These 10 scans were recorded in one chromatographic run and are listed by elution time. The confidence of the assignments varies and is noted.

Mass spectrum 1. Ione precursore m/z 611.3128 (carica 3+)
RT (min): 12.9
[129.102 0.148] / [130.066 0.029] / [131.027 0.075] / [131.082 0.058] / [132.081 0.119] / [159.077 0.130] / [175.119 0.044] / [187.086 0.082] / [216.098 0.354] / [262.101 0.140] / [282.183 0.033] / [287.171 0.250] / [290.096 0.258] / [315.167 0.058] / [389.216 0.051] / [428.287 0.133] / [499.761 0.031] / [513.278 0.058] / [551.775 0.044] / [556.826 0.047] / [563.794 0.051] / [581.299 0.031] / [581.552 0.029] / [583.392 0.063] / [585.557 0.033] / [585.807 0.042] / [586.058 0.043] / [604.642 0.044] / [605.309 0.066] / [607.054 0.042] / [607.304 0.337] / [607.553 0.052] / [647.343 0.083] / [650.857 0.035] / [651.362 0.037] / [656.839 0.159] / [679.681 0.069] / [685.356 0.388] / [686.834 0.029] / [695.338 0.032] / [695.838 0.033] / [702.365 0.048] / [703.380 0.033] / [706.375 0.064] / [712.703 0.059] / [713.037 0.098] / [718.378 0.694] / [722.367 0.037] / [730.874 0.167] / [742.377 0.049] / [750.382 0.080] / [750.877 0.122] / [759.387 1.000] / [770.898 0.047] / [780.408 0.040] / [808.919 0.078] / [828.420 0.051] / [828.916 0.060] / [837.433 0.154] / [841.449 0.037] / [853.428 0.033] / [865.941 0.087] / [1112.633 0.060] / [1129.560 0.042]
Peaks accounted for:
ion	m/z
y3 +NQK	389.216
y9	1112.633
y9^2	556.826
y11^2 +ST	650.857
y12^2 +C	702.365
y13^2 +G	730.874
y14^2 +G	759.387
y15^2 +V	808.919
y16^2 +G	837.433
y17^2 +G	865.941
b2 +TG	159.077
b3 +G	216.098
b4 +V	315.167
b15^2	722.367
y1-H2O	129.102
y14-H2O^2	750.382
y14-NH3^2	750.877
y16-H2O^2	828.420
y16-NH3^2	828.916
a2	131.082
a4	287.171
precursor-H2O^3	605.309
y11^2 isotope	651.362
ID: TGGVGGCSTPGRVWKNQK
How sure: 0.99
Lower-ranked matches: none in contention
Modifications: none; Cleavages seen: 9 of 17; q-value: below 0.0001

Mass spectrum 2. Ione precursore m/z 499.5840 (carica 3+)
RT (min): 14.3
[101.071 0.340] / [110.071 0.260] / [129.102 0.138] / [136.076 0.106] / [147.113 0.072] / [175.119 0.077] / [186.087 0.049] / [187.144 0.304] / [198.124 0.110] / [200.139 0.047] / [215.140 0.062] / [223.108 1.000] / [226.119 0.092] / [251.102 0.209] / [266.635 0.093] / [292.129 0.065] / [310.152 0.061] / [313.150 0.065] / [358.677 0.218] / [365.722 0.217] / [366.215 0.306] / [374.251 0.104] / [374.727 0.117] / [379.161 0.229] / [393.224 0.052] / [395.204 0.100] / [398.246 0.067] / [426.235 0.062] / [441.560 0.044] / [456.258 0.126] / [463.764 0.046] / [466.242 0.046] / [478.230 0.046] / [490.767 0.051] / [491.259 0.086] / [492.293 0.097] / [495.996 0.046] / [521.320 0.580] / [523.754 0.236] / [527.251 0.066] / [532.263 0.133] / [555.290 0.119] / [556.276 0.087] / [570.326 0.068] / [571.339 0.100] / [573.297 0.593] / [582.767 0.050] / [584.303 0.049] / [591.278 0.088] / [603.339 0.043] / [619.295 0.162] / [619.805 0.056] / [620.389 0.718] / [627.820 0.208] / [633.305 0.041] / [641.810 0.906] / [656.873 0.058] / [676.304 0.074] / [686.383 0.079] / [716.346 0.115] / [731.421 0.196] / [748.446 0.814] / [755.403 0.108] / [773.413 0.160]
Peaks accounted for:
ion	m/z
y1 +R	175.119
y8^2	527.251
y9^2 +Q	591.278
y10^2 +T	641.810
b2 +TL	215.140
b5 +TQE	573.297
y9-NH3^2	582.767
b4-H2O	426.235
a2	187.144
immonium Q	101.071
immonium Y	136.076
ID: TLTQEETERYAR
How sure: 0.90
Lower-ranked matches: none in contention
Modifications: none; Cleavages seen: 5 of 11; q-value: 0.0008
Probably mixed in: SYQVFARK (2+, m/z 499.77): y1 147.113, b2 251.102, y3 374.251, b3 379.161, b4 478.230, y4 521.320, y5 620.389, y6 748.446

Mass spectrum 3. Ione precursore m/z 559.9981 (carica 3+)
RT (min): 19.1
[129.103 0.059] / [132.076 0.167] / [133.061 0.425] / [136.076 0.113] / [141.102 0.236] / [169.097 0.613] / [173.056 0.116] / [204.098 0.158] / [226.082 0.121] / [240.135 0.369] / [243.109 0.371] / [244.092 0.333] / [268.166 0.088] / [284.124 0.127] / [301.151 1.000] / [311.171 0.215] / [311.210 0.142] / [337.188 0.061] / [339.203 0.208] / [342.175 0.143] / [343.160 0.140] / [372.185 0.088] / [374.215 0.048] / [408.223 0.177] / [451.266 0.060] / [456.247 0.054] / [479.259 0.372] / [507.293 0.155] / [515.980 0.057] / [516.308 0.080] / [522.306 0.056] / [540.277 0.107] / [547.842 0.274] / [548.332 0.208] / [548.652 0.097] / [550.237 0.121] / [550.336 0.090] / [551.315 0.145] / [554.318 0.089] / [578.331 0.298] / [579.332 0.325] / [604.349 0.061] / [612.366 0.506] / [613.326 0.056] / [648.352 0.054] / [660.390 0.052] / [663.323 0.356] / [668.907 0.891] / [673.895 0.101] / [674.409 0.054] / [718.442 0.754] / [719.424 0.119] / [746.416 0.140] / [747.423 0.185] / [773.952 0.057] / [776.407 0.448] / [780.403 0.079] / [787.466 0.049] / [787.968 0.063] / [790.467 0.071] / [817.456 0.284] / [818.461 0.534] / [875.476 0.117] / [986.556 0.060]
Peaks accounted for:
ion	m/z
y10^2	547.842
y11^2 +E	612.366
y12^2 +I	668.907
y13^2 +V	718.442
b2 +NQ	243.109
b3 +V	342.175
y12-NH3^2	660.390
y14-NH3^2	773.952
b2-NH3	226.082
precursor-NH3^3	554.318
ID: NQVIEGKLLTGPRPR
How sure: 0.90
Lower-ranked matches: none in contention
Modifications: none; Cleavages seen: 4 of 14; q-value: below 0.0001
Probably mixed in: APAVPAAPAAPAN (2+, m/z 559.30): y1 133.061, b2 169.097, y2 204.098, b3 240.135, y3 301.151, b4 339.203, y4 372.185, b6 507.293, y6 540.277, b7 578.331, b9 746.416, b10 817.456

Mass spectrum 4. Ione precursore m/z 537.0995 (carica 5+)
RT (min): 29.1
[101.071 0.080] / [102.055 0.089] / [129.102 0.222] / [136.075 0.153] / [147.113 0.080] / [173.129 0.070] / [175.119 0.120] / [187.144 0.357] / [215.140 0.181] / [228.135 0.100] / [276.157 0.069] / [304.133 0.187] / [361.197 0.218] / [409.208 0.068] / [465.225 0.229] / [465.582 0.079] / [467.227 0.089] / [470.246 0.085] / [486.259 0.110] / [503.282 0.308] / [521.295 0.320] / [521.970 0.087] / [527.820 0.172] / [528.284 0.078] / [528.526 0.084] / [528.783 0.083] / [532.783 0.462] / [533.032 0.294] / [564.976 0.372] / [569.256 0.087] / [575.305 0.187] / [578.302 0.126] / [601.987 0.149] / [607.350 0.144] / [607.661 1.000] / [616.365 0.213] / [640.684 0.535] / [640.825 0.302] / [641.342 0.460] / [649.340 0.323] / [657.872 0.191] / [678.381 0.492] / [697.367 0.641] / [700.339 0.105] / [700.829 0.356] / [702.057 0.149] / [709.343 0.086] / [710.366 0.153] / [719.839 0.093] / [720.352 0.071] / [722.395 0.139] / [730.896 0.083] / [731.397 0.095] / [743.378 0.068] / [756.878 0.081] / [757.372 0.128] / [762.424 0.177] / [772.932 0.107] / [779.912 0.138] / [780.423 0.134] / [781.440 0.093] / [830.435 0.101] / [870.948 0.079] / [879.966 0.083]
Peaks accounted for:
ion	m/z
y1 +R	175.119
y2 +W	361.197
y13^2	781.440
y13^3	521.295
y14^3 +M	564.976
y15^3 +Q	607.661
y16^3 +V	640.684
y17^3 +L	678.381
y18^3 +A	702.057
b4	465.225
b5 +L	578.302
b6 +A	649.340
b7 +L	762.424
b14^2	779.912
y13-NH3^2	772.932
immonium Q	101.071
immonium E	102.055
ID: AHQQLALVQMPQGRPVRIPAEWR
How sure: 0.50
Lower-ranked matches: AHQQLALVRMPQGRPARIPAEWR, probability 0.40

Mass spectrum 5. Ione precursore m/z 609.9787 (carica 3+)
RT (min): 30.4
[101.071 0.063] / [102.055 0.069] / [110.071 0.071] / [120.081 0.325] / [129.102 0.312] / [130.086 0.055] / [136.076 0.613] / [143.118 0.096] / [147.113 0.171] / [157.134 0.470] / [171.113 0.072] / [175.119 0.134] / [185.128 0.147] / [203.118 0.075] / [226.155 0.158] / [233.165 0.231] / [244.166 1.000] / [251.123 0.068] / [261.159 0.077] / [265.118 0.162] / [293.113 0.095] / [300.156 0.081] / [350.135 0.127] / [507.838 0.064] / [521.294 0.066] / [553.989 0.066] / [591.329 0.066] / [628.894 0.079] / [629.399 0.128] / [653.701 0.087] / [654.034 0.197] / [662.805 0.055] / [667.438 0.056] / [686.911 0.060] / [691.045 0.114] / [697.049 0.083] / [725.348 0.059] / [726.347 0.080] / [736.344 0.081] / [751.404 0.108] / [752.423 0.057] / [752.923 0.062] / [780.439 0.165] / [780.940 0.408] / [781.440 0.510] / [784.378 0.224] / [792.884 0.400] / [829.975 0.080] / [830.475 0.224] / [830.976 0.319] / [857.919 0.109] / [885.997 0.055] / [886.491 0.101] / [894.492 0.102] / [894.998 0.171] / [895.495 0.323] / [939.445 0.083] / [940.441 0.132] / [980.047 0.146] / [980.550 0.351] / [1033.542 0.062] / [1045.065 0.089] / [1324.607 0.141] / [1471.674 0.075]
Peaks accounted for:
ion	m/z
y1 +K	147.113
y2 +P	244.166
y12^2	784.378
y13^2 +F	857.919
b2 +IF	261.159
b7	894.492
b12^2	792.884
y1-H2O	129.102
y1-NH3	130.086
y2-H2O	226.155
a2	233.165
immonium Q	101.071
immonium F	120.081
ID: IFSFRDKFNQWDPK
How sure: 0.90
Lower-ranked matches: none in contention
Modifications: none; Cleavages seen: 5 of 13; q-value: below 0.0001

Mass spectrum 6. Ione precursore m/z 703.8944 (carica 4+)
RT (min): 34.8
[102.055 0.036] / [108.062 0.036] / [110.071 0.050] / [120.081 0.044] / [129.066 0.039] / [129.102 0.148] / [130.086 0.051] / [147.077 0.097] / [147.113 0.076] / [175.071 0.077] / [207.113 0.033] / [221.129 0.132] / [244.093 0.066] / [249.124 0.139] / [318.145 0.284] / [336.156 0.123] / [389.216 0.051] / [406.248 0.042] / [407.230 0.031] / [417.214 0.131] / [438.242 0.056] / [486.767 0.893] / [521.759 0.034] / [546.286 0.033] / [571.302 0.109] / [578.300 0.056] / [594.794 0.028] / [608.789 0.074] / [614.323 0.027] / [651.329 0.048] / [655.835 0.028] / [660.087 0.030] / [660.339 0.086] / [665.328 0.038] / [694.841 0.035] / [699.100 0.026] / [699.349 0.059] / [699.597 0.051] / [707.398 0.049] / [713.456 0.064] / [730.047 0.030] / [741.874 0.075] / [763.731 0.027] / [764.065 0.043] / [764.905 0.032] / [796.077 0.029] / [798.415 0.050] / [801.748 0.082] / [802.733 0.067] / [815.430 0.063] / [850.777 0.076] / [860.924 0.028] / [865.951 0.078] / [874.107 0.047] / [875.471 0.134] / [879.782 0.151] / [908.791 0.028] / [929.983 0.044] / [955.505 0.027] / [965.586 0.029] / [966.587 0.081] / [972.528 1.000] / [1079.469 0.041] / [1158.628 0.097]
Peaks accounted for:
ion	m/z
y13^2	707.398
y14^2 +D	764.905
y15^2 +T	815.430
y16^2 +T	865.951
y17^2 +Q	929.983
b7	713.456
immonium E	102.055
ID: KGLTSILLQQTTDTTGIIRPLGENSR
How sure: 0.90
Lower-ranked matches: none in contention
Modifications: none; Cleavages seen: 6 of 25; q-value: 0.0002
Probably mixed in: TFSVPPGFQSALR (2+, m/z 703.88): b2 249.124, b3 336.156, y8 875.471, y9 972.528, y11 1158.628

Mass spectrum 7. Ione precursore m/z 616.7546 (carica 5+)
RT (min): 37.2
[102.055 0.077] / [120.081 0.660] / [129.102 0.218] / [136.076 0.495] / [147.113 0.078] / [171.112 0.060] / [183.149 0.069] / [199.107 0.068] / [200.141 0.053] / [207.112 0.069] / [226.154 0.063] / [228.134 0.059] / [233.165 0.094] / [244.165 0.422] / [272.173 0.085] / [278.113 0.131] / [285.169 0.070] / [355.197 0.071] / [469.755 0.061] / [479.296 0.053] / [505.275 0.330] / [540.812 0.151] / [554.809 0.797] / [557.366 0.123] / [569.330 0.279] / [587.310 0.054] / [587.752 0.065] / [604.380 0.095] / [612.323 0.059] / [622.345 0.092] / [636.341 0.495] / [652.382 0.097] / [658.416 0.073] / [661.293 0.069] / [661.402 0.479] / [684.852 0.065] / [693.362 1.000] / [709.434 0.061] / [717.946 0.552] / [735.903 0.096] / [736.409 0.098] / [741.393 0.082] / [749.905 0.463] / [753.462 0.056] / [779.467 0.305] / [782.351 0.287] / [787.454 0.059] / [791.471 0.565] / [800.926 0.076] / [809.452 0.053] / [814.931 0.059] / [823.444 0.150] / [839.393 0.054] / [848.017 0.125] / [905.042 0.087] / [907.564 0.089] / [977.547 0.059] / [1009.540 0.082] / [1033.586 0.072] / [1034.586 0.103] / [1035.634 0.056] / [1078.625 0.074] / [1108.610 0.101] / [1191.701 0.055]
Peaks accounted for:
ion	m/z
y1 +K	147.113
y2 +P	244.165
y5 +PVE	569.330
y5^2	285.169
y7 +PL	779.467
y8 +K	907.564
y11^2 +ATK	604.380
y12^2 +N	661.402
y13^2 +I	717.946
y14^2 +F	791.471
y15^2 +L	848.017
y16^2 +N	905.042
b2 +LG	171.112
b8	809.452
b9^2 +E	469.755
b10 +A	1009.540
b10^2	505.275
b11 +V	1108.610
b11^2	554.809
b12^2 +Y	636.341
b13^2 +N	693.362
b14^2 +L	749.905
b15^2 +F	823.444
y1-H2O	129.102
y2-H2O	226.154
y3-H2O	355.197
y12-H2O^2	652.382
y13-NH3^2	709.434
y17-H2O^2	977.547
b4-NH3^2	199.107
b13-NH3^2	684.852
b14-NH3^2	741.393
b15-NH3^2	814.931
NL-CO internal	200.141
NL internal	228.134
YN internal	278.113
immonium E	102.055
immonium F	120.081
immonium Y	136.076
ID: LGDKRPAAEAVYNLFINATKKPLPVEPK
How sure: 0.99
Lower-ranked matches: none in contention
Modifications: none; Cleavages seen: 16 of 27; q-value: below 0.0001

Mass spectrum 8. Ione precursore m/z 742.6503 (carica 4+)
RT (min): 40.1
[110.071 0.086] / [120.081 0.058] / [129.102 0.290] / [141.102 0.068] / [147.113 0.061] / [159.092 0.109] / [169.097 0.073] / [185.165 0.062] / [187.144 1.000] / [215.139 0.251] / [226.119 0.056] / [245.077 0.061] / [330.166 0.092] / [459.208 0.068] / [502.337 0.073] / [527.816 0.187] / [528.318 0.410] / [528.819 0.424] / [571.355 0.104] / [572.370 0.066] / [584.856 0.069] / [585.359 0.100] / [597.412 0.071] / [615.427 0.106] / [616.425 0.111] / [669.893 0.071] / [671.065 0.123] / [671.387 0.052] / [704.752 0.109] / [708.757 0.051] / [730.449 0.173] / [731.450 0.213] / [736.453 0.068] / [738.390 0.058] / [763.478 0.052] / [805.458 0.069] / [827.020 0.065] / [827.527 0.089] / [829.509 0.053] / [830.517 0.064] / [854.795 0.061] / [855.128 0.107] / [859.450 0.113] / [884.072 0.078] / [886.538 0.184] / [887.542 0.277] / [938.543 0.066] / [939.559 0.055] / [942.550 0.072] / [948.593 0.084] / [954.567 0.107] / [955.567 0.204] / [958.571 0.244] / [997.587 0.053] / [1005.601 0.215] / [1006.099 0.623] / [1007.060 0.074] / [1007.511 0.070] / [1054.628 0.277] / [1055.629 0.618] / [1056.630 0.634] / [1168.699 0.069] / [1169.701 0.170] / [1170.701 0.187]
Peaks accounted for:
ion	m/z
y1 +K	147.113
y8	859.450
y22^3	854.795
y1-H2O	129.102
b2-NH3	226.119
precursor-NH3^4	738.390
immonium H	110.071
immonium F	120.081
immonium W	159.092
y22^3 isotope	855.128
ID: KNYPFLEDHNIKFLIHVCGAPVWVK
How sure: 0.60
Lower-ranked matches: none in contention
Probably mixed in: TIDELKKLNLPAGVDITIRI (3+, m/z 741.44): b2 215.139, b3 330.166, b4 459.208, y4 502.337, y6 730.449, y7 829.509, y8 886.538, y10 1054.628, b10 1168.699

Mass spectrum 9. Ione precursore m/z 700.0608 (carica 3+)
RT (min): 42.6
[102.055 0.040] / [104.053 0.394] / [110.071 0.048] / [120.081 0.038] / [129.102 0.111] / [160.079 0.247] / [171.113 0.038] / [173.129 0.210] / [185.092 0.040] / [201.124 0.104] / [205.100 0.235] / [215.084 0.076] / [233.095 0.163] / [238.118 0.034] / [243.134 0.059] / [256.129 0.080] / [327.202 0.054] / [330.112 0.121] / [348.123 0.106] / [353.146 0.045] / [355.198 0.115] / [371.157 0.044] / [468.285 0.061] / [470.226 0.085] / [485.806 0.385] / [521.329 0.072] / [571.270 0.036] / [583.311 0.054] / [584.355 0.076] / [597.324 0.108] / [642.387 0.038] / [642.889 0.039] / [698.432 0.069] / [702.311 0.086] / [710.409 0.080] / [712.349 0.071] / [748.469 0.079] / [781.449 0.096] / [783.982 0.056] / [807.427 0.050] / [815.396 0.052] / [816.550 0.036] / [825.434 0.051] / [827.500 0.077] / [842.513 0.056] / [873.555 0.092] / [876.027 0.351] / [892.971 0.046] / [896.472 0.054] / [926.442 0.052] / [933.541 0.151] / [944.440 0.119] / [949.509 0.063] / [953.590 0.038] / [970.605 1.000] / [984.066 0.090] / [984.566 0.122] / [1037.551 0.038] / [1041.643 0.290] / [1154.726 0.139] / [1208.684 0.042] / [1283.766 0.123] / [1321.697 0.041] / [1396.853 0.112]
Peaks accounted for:
ion	m/z
y8	873.555
y9 +P	970.605
y9^2	485.806
y10 +A	1041.643
y10^2	521.329
y11 +L	1154.726
y12 +E	1283.766
y12^2	642.387
y13 +L	1396.853
y14^2 +V	748.469
y15^2 +A	783.982
y16^2 +S	827.500
y17^2 +P	876.027
y17^3	584.355
y18^2 +D	933.541
y19^2 +T	984.066
b2 +MT	233.095
b3 +D	348.123
b7	702.311
b8 +L	815.396
b9 +E	944.440
y1-H2O	129.102
b2-H2O	215.084
b3-H2O	330.112
a2	205.100
AV internal	171.113
SI-CO internal	173.129
PS internal	185.092
SI internal	201.124
PSA-H2O internal	238.118
LE internal	243.134
PSA internal	256.129
PSAV internal	355.198
DPSA internal	371.157
PSAVL internal	468.285
PSAVLE internal	597.324
immonium E	102.055
immonium M	104.053
y12^2 isotope	642.889
y19^2 isotope	984.566
ID: MTDPSAVLELAPGSILRLSK
How sure: 0.99
Lower-ranked matches: none in contention
Modifications: none; Cleavages seen: 12 of 19; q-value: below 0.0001

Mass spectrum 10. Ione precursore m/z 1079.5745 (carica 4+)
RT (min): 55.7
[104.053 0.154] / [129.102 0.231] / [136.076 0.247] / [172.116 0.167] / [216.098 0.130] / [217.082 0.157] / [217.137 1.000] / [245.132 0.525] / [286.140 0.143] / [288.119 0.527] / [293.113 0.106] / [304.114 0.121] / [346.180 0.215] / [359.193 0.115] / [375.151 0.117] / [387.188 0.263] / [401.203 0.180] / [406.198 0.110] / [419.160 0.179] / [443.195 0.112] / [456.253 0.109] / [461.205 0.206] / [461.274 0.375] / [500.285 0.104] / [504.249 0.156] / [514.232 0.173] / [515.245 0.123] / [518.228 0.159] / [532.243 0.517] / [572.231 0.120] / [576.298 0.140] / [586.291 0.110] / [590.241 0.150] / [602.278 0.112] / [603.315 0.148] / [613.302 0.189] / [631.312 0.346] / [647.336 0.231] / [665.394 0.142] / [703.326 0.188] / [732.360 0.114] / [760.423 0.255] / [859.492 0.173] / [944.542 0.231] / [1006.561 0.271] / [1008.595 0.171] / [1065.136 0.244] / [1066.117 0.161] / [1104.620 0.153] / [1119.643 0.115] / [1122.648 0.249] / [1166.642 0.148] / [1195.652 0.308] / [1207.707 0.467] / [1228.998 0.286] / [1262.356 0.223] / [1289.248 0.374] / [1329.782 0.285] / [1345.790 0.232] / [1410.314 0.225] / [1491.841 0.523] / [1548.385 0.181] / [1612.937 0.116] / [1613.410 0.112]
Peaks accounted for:
ion	m/z
y4	461.274
y5 +D	576.298
y6 +A	647.336
y7 +L	760.423
y8 +V	859.492
y9 +F	1006.561
y10 +L	1119.643
y12 +PL	1329.782
y12^2	665.394
y16^2	944.542
y17^2 +K	1008.595
y18^2 +I	1065.136
y19^2 +D	1122.648
y21^2 +GI	1207.707
y22^2 +Y	1289.248
y23^2 +L	1345.790
y24^2 +E	1410.314
y25^2 +Y	1491.841
y26^2 +I	1548.385
y32^3	1228.998
b2 +ML	245.132
b3 +T	346.180
b4 +D	461.205
b5 +A	532.243
b6 +V	631.312
b7 +T	732.360
y1-H2O	129.102
b4-H2O	443.195
b5-H2O	514.232
b6-H2O	613.302
a2	217.137
a5	504.249
SQ internal	216.098
TD internal	217.082
DAV internal	286.140
TDA internal	288.119
YE internal	293.113
TSD internal	304.114
AVTS internal	359.193
TSDA internal	375.151
TDAV internal	387.188
LTDA internal	401.203
IYE internal	406.198
immonium M	104.053
immonium Y	136.076
ID: MLTDAVTSDASQIYELYGIDIKPKWFPLLFVLADGKEK
How sure: 0.99
Lower-ranked matches: none in contention
Modifications: none; Cleavages seen: 24 of 37; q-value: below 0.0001

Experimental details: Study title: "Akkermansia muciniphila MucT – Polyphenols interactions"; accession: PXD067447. Taxon: Akkermansia muciniphila ATCC BAA-835. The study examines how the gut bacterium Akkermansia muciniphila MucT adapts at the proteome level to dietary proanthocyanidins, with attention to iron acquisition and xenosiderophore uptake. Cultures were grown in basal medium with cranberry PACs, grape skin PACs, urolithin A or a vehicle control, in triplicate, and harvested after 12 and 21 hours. Sample conditions: strain: MucT (ATCC BAA-835); material: cells; medium: basal medium; treatment: vehicle control; time: 12 h. Cleaved with trypsin. Instrument = Orbitrap Exploris 480; fragmentation = HCD.